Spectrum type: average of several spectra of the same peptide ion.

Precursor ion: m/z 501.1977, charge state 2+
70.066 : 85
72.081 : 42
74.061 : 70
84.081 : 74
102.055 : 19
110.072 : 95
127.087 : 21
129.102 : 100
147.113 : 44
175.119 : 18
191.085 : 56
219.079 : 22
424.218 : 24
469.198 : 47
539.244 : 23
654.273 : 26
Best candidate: M(+15.99)AEN(+0.98)N(+0.98)GGYK
Confidence: 99%
Close rivals: none found
PTMs: oxidation on M1, deamidation on N4 and deamidation on N5
Chemical formula: C40H60N10O18S
Theoretical neutral mass: 1000.3808 Da
Share of listed intensity explained: 57%
Cleavages seen: 5 of 8
From protein: Fructose-bisphosphate aldolase class 1 (fbaB, P0A991)
Protein positions: 240-248
Taxon: Escherichia coli
Peak assignments:
70.066 : 85 [?]
72.081 : 42 [?]
74.061 : 70 [?]
84.081 : 74 [immonium K-NH3]
102.055 : 19 [immonium E]
110.072 : 95 [?]
127.087 : 21 [?]
129.102 : 100 [y1-H2O]
147.113 : 44 [y1]
175.119 : 18 [?]
191.085 : 56 [a2]
219.079 : 22 [b2]
424.218 : 24 [y4]
469.198 : 47 [precursor-CH4SO++]
539.244 : 23 [y5]
654.273 : 26 [y6]

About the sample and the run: Sample origin: Escherichia coli. Fragmentation was done with HCD.